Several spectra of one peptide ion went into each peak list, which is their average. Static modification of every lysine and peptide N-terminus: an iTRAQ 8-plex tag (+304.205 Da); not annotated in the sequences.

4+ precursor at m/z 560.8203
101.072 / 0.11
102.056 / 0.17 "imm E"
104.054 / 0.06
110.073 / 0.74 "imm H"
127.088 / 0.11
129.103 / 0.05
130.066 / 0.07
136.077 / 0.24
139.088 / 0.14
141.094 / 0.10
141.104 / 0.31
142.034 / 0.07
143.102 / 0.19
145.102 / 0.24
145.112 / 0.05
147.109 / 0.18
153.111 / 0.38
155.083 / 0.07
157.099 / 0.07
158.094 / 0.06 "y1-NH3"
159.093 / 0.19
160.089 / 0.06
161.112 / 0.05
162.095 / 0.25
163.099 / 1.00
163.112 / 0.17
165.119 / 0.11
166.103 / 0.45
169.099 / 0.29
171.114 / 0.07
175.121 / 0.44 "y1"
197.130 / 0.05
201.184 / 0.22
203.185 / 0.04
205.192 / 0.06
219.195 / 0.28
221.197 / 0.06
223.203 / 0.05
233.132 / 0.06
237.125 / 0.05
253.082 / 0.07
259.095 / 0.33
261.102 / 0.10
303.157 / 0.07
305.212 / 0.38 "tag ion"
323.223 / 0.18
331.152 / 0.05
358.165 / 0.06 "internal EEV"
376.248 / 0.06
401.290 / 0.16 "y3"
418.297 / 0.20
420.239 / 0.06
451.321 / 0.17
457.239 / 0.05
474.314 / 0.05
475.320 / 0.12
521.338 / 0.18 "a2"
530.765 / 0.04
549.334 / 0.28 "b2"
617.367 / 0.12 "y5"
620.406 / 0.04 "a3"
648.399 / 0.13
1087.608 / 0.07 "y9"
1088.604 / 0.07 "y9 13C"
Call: PFVLGPTHEEVITDLIR
Chance of being right: 90%
Chemical formula: C96[13C]7H166N25[15N]O29
Monoisotopic mass: 2239.2519 Da
Explained intensity: 27%
Bond coverage: 5 of 16
Protein's organism: Escherichia coli
Order taken from the database: P1-F2, V3-H8, E9-I12, T13-D14

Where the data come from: Source species: Escherichia coli. The spectra were recorded with HCD fragmentation.